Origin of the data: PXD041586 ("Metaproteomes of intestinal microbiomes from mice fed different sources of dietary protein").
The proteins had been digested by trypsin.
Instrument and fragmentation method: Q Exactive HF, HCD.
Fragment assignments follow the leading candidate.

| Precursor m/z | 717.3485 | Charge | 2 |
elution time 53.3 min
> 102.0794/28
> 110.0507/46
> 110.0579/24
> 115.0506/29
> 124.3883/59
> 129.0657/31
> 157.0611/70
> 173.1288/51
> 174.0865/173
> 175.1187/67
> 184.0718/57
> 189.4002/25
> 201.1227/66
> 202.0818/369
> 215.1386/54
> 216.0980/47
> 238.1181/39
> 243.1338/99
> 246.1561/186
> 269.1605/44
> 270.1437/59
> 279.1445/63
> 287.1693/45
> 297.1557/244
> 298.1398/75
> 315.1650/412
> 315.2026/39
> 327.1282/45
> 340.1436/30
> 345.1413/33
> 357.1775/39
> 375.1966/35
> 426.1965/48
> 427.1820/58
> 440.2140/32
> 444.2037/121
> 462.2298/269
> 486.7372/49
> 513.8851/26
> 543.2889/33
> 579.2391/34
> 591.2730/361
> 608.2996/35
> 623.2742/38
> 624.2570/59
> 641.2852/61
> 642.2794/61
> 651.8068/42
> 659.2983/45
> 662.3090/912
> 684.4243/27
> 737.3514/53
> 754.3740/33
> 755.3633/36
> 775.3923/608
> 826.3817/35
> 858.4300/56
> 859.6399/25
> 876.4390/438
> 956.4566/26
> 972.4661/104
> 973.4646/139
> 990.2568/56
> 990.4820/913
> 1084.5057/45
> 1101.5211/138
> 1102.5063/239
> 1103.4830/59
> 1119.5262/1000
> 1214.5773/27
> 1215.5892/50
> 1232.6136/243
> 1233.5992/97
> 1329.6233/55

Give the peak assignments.
175.1187 y1 +R, 246.1561 y2 +A, 375.1966 y3 +E, 462.2298 y4 +S, 591.2730 y5 +E, 662.3090 y6 +A, 775.3923 y7 +L, 876.4390 y8 +T, 990.4820 y9 +N, 1119.5262 y10 +E, 1232.6136 y11 +L, 202.0818 b2 +NS, 315.1650 b3 +L, 444.2037 b4 +E, 659.2983 b6 +NT, 972.4661 b9 +LAE, 858.4300 y8-H2O, 973.4646 y9-NH3, 486.7372 y9-H2O^2, 1101.5211 y10-H2O, 1102.5063 y10-NH3, 1215.5892 y11-NH3, 608.2996 y11-NH3^2, 651.8068 y12-NH3^2, 184.0718 b2-H2O, 297.1557 b3-H2O, 298.1398 b3-NH3, 426.1965 b4-H2O, 427.1820 b4-NH3, 641.2852 b6-H2O, 754.3740 b7-H2O, 174.0865 a2, 287.1693 a3, 173.1288 internal-SL-CO, 201.1227 internal-SL, 215.1386 internal-TL, 216.0980 internal-NT, 243.1338 internal-LE, 327.1282 internal-ENT-H2O, 345.1413 internal-ENT, 357.1775 internal-LEN

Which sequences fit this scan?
{"NSLENTLAESEAR": 0.99}

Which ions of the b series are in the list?
b2, b3, b4, b6 and b9.